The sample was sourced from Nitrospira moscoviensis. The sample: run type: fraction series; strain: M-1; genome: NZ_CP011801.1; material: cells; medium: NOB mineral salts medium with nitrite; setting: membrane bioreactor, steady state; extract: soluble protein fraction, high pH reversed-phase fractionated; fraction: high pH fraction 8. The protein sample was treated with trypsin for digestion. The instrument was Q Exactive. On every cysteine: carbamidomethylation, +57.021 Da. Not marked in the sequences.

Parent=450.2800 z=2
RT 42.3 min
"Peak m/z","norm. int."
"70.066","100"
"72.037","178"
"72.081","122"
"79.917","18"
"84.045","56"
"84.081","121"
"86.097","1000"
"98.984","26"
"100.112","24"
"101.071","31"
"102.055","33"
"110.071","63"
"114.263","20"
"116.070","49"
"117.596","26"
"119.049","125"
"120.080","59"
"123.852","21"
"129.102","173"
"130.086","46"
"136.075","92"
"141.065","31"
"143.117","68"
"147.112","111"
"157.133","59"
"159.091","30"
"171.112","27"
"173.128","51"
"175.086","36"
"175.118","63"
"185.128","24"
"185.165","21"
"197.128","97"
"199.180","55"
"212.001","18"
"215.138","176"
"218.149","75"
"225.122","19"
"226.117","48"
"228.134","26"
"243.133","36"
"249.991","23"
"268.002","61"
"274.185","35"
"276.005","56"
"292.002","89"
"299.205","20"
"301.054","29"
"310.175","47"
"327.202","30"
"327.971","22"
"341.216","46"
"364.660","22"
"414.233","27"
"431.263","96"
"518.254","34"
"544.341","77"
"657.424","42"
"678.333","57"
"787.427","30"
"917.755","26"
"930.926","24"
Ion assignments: 147.112 = y_1 +K | 218.149 = y_2 +A | 431.263 = y_4 +NV | 544.341 = y_5 +I | 657.424 = y_6 +L | 243.133 = b_2 +EL | 129.102 = y_1-H2O | 130.086 = y_1-NH3 | 299.205 = y_3-H2O | 414.233 = y_4-NH3 | 225.122 = b_2-H2O | 102.055 = a_1 | 215.138 = a_2 | 143.117 = internal-VA-CO | 171.112 = internal-VA | 228.134 = internal-IN | 327.202 = internal-INV | 341.216 = internal-LIN | 72.081 = V immonium | 84.045 = E-H2O immonium | 84.081 = K-NH3 immonium | 86.097 = L/I immonium
Best hit: ELLINVAK, 95% or ELLLNVAK, 5%
These differ only by I and L, which have the same mass.
Chemical formula: C41H74N10O12
Precursor error: -3.7 ppm
Explained intensity: 56%
Cleavages seen: 5 of 7
Residues the ladder does not order: E1-L2, N5-V6